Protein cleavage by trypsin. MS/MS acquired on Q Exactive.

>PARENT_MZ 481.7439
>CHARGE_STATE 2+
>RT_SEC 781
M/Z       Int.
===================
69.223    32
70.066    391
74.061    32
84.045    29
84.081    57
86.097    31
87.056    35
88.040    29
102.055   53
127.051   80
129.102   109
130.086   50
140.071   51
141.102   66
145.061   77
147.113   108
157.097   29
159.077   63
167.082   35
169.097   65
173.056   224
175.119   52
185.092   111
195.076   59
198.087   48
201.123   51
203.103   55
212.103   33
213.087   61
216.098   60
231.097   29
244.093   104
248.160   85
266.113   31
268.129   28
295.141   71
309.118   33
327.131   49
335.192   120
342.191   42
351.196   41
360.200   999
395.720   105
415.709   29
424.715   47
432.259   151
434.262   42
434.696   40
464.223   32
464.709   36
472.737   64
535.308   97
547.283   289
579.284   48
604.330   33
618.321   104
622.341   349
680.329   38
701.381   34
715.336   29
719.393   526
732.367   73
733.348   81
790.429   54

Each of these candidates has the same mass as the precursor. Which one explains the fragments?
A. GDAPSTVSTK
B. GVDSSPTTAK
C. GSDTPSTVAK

GDAPSTVSTK, candidate A.

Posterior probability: 0.99
Explained peaks: 70.07: imm. P, 74.06: imm. T, 84.08: imm. K-NH3, 88.04: imm. D, 129.10: y1-H2O, 130.09: y1-NH3, 141.10: int AP-CO, 145.06: a2, 147.11: y1, 157.10: int PS-CO, 167.08: int PS-H2O, 169.10: int AP, 173.06: b2, 185.09: int PS, 201.12: int TV, 216.10: a3, 244.09: b3, 248.16: y2, 335.19: y3, 351.20: y7-H2O^2, 360.20: y7^2, 395.72: y8^2, 434.26: y4, 472.74: p-H2O^2, 535.31: y5, 604.33: y6-H2O, 622.34: y6, 701.38: y7-H2O, 719.39: y7, 790.43: y8